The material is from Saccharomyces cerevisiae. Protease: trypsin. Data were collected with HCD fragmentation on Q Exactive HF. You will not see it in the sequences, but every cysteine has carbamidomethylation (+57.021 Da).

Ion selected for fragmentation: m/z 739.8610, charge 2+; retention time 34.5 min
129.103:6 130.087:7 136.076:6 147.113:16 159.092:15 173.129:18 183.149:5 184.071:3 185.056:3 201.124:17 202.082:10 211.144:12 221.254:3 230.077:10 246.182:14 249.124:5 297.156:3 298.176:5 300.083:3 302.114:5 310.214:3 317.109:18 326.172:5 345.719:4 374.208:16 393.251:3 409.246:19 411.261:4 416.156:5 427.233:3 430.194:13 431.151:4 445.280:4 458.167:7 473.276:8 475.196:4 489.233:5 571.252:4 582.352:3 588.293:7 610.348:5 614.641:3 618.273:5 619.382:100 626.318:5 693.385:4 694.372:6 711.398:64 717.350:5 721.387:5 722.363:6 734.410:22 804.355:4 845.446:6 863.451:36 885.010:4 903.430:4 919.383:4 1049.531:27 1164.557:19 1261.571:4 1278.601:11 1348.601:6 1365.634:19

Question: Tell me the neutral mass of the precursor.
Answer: It comes to 1477.707 Da, via (m/z − 1.00728) × 2.

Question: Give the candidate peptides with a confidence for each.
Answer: ISNDWEDPLYVK
P(correct): 0.99
Could also be: -

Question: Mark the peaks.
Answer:
- y1-H2O, 129.10
- y1-NH3, 130.09
- imm Y, 136.08
- y1, 147.11
- imm W, 159.09
- a2, 173.13
- internal-PL-CO, 183.15
- internal-SN-H2O, 184.07
- b2, 201.12
- internal-SN, 202.08
- internal-PL, 211.14
- internal-ND, 230.08
- y2, 246.18
- b3-H2O, 297.16
- internal-DW, 302.11
- internal-SND, 317.11
- internal-DPL, 326.17
- internal-PLY, 374.21
- y3, 409.25
- internal-NDW, 416.16
- b4, 430.19
- internal-PLYV, 473.28
- internal-DPLY, 489.23
- y5, 619.38
- y6, 734.41
- y7-H2O, 845.45
- y7, 863.45
- y8, 1049.53
- y9, 1164.56
- y10-NH3, 1261.57
- y10, 1278.60
- y11-NH3, 1348.60
- y11, 1365.63

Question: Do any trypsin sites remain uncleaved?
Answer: Count: 0.